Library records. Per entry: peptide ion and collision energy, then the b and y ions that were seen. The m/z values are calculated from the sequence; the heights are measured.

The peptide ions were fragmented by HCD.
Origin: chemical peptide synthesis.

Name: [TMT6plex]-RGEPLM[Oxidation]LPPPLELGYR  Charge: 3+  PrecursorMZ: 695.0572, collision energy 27
```
{175.119, 3%} y1+
{286.671, 5%} b3++
{391.740, 5%} b5++
{424.237, 3%} y7++
{465.257, 36%} b6++
{472.764, 13%} y8++
{521.290, 56%} y9++
{521.799, 100%} b7++
{570.326, 18%} b8++
{572.335, 3%} b3+
{577.832, 1%} y10++
{618.852, 1%} b9++
{782.472, 1%} b5+
{788.442, 4%} b12++
{847.467, 5%} y7+
{929.508, 3%} b6+
{944.520, 12%} y8+
{1041.573, 18%} y9+
{1042.592, 22%} b7+
{1154.657, 3%} y10+
```

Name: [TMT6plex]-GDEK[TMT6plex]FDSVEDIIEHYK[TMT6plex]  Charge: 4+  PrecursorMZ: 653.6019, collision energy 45
```
{287.192, 2%} b1+
{338.703, 12%} y3++
{376.276, 48%} y1+
{402.219, 15%} b2+
{403.224, 3%} y4++
{444.763, 13%} b4++
{518.297, 8%} b5++
{531.261, 6%} b3+
{539.339, 70%} y2+
{575.811, 71%} b6++
{619.327, 34%} b7++
{668.861, 12%} b8++
{676.398, 17%} y3+
{731.393, 3%} y10++
{733.382, 15%} b9++
{790.896, 100%} b10++
{805.441, 11%} y4+
{847.438, 4%} b11++
{918.525, 3%} y5+
{1150.615, 3%} b6+
{1580.784, 2%} b10+
```

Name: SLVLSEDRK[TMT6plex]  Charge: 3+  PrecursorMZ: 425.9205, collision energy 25
```
{201.123, 17%} b2+
{266.692, 3%} y2++
{300.192, 4%} b3+
{324.206, 2%} y3++
{376.276, 4%} y1+
{432.243, 16%} y5++
{488.785, 51%} y6++
{538.319, 100%} y7++
{594.861, 1%} y8++
```

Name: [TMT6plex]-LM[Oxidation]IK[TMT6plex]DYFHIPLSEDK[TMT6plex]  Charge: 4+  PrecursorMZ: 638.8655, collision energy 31
```
{376.276, 13%} y1+
{459.261, 87%} y6++
{491.303, 13%} y2+
{508.288, 51%} b8+++
{515.803, 6%} y7++
{538.333, 13%} b5++
{545.983, 16%} b9+++
{578.334, 3%} b10+++
{616.028, 5%} b11+++
{619.865, 14%} b6++
{620.345, 16%} y3+
{693.399, 60%} b7++
{707.377, 56%} y4+
{761.928, 100%} b8++
{818.470, 48%} b9++
{820.461, 14%} y5+
{917.514, 83%} y6+
```

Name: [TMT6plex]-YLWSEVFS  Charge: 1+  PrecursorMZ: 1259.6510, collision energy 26
```
{393.234, 18%} b1+
{506.318, 38%} b2+
{692.397, 38%} b3+
{779.429, 22%} b4+
{867.425, 1%} y7+
{908.472, 80%} b5+
{1007.540, 100%} b6+
{1154.608, 56%} b7+
```

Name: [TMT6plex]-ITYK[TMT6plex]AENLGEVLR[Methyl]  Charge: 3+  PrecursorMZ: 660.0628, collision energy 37
```
{189.135, 92%} y1+
{302.219, 4%} y2+
{343.254, 41%} b1+
{401.287, 16%} y3+
{444.302, 10%} b2+
{482.815, 19%} b4++
{518.334, 14%} b5++
{582.855, 28%} b6++
{587.351, 19%} y5+
{607.365, 5%} b3+
{639.877, 36%} b7++
{686.411, 12%} y10++
{696.419, 12%} b8++
{700.435, 8%} y6+
{724.929, 20%} b9++
{767.943, 14%} y11++
{789.451, 100%} b10++
{814.478, 18%} y7+
{818.467, 55%} y12++
{838.985, 35%} b11++
{895.527, 12%} b12++
{943.521, 9%} y8+
{1014.558, 12%} y9+
```

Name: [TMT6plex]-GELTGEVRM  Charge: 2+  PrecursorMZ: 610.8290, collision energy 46
```
{150.058, 4%} y1+
{287.192, 20%} b1+
{306.159, 10%} y2+
{405.228, 49%} y3+
{416.234, 100%} b2+
{529.318, 58%} b3+
{591.292, 8%} y5+
{630.366, 46%} b4+
{687.387, 80%} b5+
{692.340, 8%} y6+
{805.424, 15%} y7+
{816.430, 72%} b6+
```

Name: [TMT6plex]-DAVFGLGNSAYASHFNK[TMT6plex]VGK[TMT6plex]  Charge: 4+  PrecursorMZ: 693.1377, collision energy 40
```
{345.197, 14%} b1+
{376.276, 51%} y1+
{416.234, 34%} b2+
{429.936, 7%} y7+++
{433.297, 29%} y2+
{445.315, 8%} y4++
{458.947, 4%} y8+++
{502.337, 25%} y5++
{515.303, 67%} b3+
{532.366, 14%} y3+
{536.980, 4%} y10+++
{575.871, 47%} y6++
{644.401, 26%} y7++
{662.371, 36%} b4+
{684.386, 5%} y15+++
{687.917, 30%} y8++
{703.393, 5%} y16+++
{719.393, 100%} b5+
{723.435, 33%} y9++
{804.967, 27%} y10++
{832.477, 29%} b6+
{840.485, 14%} y11++
{884.001, 8%} y12++
{889.498, 23%} b7+
{969.534, 5%} y14++
{1090.573, 7%} b9+
{1150.735, 10%} y6+
{1161.610, 8%} b10+
```

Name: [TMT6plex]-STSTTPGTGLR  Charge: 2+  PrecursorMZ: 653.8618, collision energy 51
```
{175.119, 100%} y1+
{288.203, 5%} y2+
{317.202, 38%} b1+
{345.224, 10%} y3+
{418.250, 28%} b2+
{446.272, 4%} y4+
{503.294, 5%} y5+
{505.282, 36%} b3+
{600.346, 26%} y6+
{606.330, 39%} b4+
{701.394, 3%} y7+
{707.377, 20%} b5+
{861.452, 3%} b7+
{889.474, 4%} y9+
```

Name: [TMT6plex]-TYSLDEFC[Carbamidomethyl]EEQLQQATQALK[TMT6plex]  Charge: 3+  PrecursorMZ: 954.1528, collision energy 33
```
{376.276, 100%} y1+
{489.360, 50%} y2+
{560.397, 50%} y3+
{688.456, 20%} y4+
{694.397, 10%} b4+
{789.503, 50%} y5+
{809.424, 20%} b5+
{860.540, 40%} y6+
{938.467, 50%} b6+
{988.599, 20%} y7+
{1085.535, 40%} b7+
{1116.657, 20%} y8+
{1245.566, 20%} b8+
{1374.609, 10%} b9+
```

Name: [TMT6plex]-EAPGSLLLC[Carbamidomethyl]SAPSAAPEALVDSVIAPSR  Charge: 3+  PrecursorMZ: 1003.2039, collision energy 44
```
{175.119, 17%} y1+
{262.151, 2%} y2+
{359.213, 42%} b1+
{430.250, 56%} b2+
{543.325, 7%} y5+
{584.324, 9%} b4+
{642.393, 6%} y6+
{671.356, 61%} b5+
{729.425, 50%} y7+
{748.409, 3%} y15++
{784.440, 100%} b6+
{844.452, 12%} y8+
{897.524, 57%} b7+
{943.521, 10%} y9+
{1010.608, 17%} b8+
{1056.605, 7%} y10+
{1127.642, 11%} y11+
{1170.639, 5%} b9+
{1256.684, 4%} y12+
{1257.671, 7%} b10+
{1328.708, 4%} b11+
{1353.737, 34%} y13+
{1424.774, 7%} y14+
{1425.761, 4%} b12+
{1679.896, 13%} y17+
```